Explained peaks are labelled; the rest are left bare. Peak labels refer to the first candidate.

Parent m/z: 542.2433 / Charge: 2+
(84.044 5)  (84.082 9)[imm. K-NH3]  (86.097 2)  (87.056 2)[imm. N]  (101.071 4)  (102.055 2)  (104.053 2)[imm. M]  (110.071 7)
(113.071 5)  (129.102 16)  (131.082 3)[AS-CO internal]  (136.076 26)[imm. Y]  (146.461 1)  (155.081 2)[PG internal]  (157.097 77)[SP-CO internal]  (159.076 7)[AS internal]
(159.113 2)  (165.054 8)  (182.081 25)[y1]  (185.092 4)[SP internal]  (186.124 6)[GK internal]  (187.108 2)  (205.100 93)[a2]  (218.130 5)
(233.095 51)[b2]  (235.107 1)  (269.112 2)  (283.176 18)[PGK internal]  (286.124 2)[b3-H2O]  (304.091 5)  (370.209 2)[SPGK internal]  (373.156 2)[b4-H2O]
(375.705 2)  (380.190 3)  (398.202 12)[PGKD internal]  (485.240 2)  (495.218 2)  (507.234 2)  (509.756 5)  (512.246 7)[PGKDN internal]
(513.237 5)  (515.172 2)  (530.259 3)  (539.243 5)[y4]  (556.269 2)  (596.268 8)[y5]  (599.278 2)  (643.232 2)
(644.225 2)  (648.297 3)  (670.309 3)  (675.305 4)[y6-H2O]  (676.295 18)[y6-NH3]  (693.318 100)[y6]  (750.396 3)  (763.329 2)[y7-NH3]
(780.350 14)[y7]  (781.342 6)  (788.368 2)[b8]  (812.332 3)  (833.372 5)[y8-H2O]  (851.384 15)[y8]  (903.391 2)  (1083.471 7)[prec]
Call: TMASPGKDNY
Posterior probability: 0.99
Mods: none | Elemental formula: C45H70N12O17S | Calculated monoisotopic mass: 1082.4703 Da | Intensity explained: 81% | Bond coverage: 7 of 9 | Measured neutral mass: 1082.472 Da

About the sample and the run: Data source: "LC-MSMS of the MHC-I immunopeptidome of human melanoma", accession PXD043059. The sample is from Homo sapiens. Sample details: extract: MHC class I immunoprecipitated peptides. The experiment did not involve protease digestion of the sample. Mass spectrometer used: orbitrap.